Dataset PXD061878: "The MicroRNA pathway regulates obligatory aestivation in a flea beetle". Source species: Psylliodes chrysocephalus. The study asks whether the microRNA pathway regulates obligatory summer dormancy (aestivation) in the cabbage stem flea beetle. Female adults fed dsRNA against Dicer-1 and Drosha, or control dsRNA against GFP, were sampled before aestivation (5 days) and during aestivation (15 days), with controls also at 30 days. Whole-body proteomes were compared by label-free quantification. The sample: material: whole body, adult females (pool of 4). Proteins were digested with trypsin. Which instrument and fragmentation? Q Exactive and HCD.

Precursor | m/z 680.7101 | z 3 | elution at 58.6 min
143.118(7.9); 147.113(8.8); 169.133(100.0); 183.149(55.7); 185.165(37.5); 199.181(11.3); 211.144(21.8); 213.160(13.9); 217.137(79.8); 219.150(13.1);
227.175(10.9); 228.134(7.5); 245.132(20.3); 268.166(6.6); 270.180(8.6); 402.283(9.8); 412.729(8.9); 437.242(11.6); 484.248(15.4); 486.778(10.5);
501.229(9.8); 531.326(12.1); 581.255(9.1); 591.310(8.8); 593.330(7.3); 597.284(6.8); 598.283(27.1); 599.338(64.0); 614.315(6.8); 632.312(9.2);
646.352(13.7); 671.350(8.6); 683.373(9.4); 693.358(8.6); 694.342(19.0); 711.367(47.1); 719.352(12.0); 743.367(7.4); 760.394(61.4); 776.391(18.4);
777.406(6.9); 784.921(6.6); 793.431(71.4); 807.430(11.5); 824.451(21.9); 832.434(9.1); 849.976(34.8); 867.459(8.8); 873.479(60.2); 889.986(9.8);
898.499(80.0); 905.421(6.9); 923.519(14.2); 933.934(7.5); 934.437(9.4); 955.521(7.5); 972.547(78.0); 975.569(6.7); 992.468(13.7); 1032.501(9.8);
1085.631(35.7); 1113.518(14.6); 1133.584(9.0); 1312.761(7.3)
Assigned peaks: y1 = 147.11; internal-PL-CO = 183.15; internal-IV-CO = 185.17; internal-LI-CO = 199.18; internal-PL = 211.14; internal-IV = 213.16; a2 = 217.14; internal-LI = 227.18; internal-NL = 228.13; b2 = 245.13; internal-PLG = 268.17; y3 = 402.28; y7++ = 437.24; y8++ = 486.78; y4 = 531.33; internal-PLGTDN = 598.28; y16+++ = 599.34; y5 = 646.35; y6-NH3 = 743.37; y6 = 760.39; y14-NH3++ = 784.92; y14++ = 793.43; y15++ = 849.98; y7 = 873.48; y16-NH3++ = 889.99; y16++ = 898.50; y8-NH3 = 955.52; y8 = 972.55; y9 = 1085.63; y11 = 1312.76
Ranked matches:
1. LMPLGTDNLIVINDEVRK [99%]
PTMs: none | Chemical formula: C89H154N24O28S | Precursor error: -0.0 ppm | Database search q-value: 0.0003 | From protein: Class II aldolase/adducin N-terminal domain-containing protein (PSYICH_LOCUS2914, A0A9P0G636) | Location: 305-322 | Taxon: Psylliodes chrysocephalus | Measured neutral mass: 2039.108 Da | Order not fixed by the main ion series: L1-M2, G5-D7, N8-L9, V16-R17